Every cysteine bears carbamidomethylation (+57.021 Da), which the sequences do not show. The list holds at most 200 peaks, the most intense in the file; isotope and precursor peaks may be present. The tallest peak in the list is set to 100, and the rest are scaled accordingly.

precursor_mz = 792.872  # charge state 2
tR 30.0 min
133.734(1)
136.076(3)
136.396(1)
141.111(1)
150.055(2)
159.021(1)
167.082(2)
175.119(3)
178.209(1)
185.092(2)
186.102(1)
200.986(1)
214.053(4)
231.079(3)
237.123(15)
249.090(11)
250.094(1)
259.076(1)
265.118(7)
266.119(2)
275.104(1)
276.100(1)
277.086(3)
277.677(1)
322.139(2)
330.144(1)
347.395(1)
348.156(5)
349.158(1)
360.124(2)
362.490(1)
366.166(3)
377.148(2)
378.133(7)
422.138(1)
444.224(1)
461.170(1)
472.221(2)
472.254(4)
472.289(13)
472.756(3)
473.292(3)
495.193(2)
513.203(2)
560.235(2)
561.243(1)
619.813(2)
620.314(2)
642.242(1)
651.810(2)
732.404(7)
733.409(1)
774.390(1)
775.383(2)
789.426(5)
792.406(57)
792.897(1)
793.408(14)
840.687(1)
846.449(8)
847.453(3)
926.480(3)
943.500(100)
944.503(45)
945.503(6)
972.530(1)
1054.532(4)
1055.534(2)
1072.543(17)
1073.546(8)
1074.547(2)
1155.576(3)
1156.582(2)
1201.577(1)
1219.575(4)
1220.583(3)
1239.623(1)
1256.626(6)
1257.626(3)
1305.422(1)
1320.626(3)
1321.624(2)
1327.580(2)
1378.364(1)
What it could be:
* TYTM(+15.99)Q(+0.98)PGGPYPSLR (near certain)
Elemental formula: C70H105N17O23S; Share of listed intensity explained: 74%; Bonds covered: 9 of 13; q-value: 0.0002; Protein match: Chitinase ChiA (chiA, A5FB63); Position in protein: 1439-1452
Labelled peaks: y1 +R (175.12) | y4 +PSL (472.29) | y6 +PY (732.40) | y7 +G (789.43) | y8 +G (846.45) | y9 +P (943.50) | y9 2+ (472.25) | y10 +Q(+0.98) (1072.54) | y11 +M(+15.99) (1219.58) | y12 +T (1320.63) | b2 +TY (265.12) | b3 +T (366.17) | b4 +M(+15.99) (513.20) | b5 +Q(+0.98) (642.24) | y9-NH3 (926.48) | y10-H2O (1054.53) | y11-CH4SO (1155.58) | y11-H2O (1201.58) | y12-CH4SO (1256.63) | y12-H2O 2+ (651.81) | b3-H2O (348.16) | b4-H2O (495.19) | a2 (237.12) | internal-PS-H2O (167.08) | internal-PS (185.09) | internal-TM(+15.99)-H2O (231.08) | internal-TM(+15.99) (249.09) | internal-M(+15.99)Q(+0.98) (277.09) | internal-TM(+15.99)Q(+0.98)-H2O (360.12) | internal-TM(+15.99)Q(+0.98) (378.13) | internal-PGGPY (472.22) | immonium Y (136.08) | internal-TM(+15.99) iso1 (250.09) | b2 iso1 (266.12) | b3-H2O iso1 (349.16) | y9 2+ iso1 (472.76) | y4 iso1 (473.29) | y6 iso1 (733.41) | y8 iso1 (847.45) | y9 iso1 (944.50) | y9 iso2 (945.50) | y10-H2O iso1 (1055.53) | y10 iso1 (1073.55) | y10 iso2 (1074.55) | y11-CH4SO iso1 (1156.58) | y11 iso1 (1220.58) | y12-CH4SO iso1 (1257.63) | y12 iso1 (1321.62)

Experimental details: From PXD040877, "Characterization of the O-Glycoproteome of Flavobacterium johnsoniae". This sample is of Flavobacterium johnsoniae UW101 origin. Experimental condition: strain: UW101; extract: SDS-PAGE gel bands, trypsin digest. Enzymatic digestion was performed using trypsin. Note that the instrument was Orbitrap Fusion Lumos.